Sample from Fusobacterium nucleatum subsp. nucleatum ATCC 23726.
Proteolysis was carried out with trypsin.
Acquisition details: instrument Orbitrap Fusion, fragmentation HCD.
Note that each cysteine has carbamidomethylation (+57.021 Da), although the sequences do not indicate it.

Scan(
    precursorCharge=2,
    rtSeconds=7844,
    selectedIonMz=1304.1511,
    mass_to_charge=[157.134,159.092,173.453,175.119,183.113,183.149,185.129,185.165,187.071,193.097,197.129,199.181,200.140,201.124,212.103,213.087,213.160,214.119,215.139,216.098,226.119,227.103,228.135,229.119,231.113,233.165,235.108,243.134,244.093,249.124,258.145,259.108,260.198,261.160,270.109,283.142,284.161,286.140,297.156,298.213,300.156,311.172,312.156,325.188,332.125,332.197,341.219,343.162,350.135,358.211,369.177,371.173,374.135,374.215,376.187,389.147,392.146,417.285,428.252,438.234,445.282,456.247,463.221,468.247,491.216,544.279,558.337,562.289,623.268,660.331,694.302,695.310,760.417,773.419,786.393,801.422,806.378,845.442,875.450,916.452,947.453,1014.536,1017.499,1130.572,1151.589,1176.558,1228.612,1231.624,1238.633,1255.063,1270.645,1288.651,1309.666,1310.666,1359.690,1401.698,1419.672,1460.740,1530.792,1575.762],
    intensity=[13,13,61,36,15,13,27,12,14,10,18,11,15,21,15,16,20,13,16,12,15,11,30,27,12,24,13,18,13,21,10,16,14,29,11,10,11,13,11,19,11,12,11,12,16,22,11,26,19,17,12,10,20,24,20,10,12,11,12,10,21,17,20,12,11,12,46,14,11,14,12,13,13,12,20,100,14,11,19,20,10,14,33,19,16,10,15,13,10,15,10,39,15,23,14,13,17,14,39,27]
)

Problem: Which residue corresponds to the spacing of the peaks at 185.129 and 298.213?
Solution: Taking the difference yields 113.084, in agreement with leucine or isoleucine (L/I), residue mass 113.084.

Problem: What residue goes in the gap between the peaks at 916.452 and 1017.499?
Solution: Measured gap 101.047 versus residue mass 101.048: a match to threonine (T).

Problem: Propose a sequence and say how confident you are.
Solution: IAIFIDDMIDTAGTITN[Deamidated]GADAIAQR, probability 99%

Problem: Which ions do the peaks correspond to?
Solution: y1 = 175.119 | y3 = 374.215 | y5 = 558.337 | y8 = 801.422 | y9 = 916.452 | y10 = 1017.499 | y11 = 1130.572 | y12 = 1231.624 | y13 = 1288.651 | y14 = 1359.690 | y15 = 1460.740 | y16 = 1575.762 | b2 = 185.129 | b3 = 298.213 | b4 = 445.282 | y13-H2O = 1270.645 | b9-H2O = 1014.536 | a2 = 157.134 | a4 = 417.285 | internal N[Deamidated]GA = 244.093 | internal DAI = 300.156 | internal AIF = 332.197 | internal FID = 376.187 | internal FIDD = 491.216

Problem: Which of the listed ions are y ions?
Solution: y1, y3, y5, y8, y9, y10, y11, y12, y13, y14, y15 and y16.